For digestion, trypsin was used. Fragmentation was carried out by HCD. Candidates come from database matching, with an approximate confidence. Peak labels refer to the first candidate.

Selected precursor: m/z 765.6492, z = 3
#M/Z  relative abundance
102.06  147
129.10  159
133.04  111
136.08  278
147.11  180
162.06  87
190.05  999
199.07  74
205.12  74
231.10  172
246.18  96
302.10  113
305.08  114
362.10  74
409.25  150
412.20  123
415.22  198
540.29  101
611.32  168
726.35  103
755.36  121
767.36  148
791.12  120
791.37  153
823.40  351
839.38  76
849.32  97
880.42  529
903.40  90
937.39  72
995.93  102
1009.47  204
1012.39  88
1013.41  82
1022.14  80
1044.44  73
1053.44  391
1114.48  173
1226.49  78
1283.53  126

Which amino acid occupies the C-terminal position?
Residue: lysine (K).

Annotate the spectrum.
y1 147.11 | y2 246.18 | y3 409.25 | y4 540.29 | y5 611.32 | y6 726.35 | y7 823.40 | y7^2+ 412.20 | y8 880.42 | y9 1009.47 | y12 1283.53 | y18^2+ 995.93 | y19^2+ 1053.44 | b1 190.05 | b2 305.08 | b3 362.10 | b8 1012.39 | y1-18 129.10 | y19-18^2+ 1044.44 | a1 162.06 | internal DGE 302.10 | immonium E 102.06 | immonium C(cam) 133.04 | immonium Y 136.08

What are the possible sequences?
(+42.01)-M(+15.99)DGEEKTYGGC(+57.02)EGPDAMYVK (confidence 0.99)

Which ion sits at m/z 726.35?
That peak, m/z 726.35, is y6: the last 6 residues (DAMYVK), charge 1+.